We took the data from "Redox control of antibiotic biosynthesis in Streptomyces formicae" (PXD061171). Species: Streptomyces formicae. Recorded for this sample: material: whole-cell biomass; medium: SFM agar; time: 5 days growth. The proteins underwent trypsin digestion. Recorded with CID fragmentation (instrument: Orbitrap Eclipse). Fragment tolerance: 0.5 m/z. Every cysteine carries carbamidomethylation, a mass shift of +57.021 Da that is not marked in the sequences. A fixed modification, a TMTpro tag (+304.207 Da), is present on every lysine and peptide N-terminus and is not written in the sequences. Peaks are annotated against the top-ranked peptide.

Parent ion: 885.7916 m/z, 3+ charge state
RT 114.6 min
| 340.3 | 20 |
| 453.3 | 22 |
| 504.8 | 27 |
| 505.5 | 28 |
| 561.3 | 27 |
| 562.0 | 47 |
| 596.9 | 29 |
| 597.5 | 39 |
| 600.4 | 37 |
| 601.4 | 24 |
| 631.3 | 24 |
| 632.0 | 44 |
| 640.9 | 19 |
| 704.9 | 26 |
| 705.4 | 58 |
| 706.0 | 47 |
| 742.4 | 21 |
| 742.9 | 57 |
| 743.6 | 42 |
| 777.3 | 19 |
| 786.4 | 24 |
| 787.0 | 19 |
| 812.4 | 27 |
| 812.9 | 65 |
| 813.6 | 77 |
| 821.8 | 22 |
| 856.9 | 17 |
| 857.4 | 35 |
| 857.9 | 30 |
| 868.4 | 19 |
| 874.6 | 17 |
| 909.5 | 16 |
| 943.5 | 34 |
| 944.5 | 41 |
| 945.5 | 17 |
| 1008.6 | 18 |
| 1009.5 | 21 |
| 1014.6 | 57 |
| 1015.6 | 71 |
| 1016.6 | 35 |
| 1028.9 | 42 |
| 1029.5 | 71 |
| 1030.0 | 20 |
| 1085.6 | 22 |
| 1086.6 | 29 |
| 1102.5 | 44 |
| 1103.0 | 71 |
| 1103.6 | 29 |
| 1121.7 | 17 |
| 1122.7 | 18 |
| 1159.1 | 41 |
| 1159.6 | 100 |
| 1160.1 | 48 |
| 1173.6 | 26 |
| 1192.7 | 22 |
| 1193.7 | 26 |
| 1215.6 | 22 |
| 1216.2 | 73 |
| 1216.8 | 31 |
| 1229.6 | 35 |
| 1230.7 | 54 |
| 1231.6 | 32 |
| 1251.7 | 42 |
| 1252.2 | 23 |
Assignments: 340.3 is y3 | 453.3 is y4 | 600.4 is y5 | 943.5 is y8 | 1014.6 is y9 | 1085.6 is y10 | 1229.6 is y12 | 909.5 is b6 | 1008.6 is b7 | 1121.7 is b8 | 1192.7 is b9 | 742.4 is b12(2+) | 786.4 is b13(2+) | 821.8 is b14(2+) | 857.4 is b15(2+) | 1028.9 is b18(2+) | 1102.5 is b19(2+) | 1159.1 is b20(2+) | 704.9 is b11-18(2+)
Candidate sequences:
1. EFAAGEVLASFGSAADEVFLLAH | 99%
Modified residues: only the fixed ones
Monoisotopic mass: 2654.3553 Da
Error: -0.9 ppm
Bonds covered: 12 of 22
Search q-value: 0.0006
Protein: cAMP-binding proteins-catabolite gene activator and regulatory subunit of cAMP-dependent protein kinase (KY5_5379, A0A291QFU9)
Protein positions: 115-137
Cleavage: one end was not made by the enzyme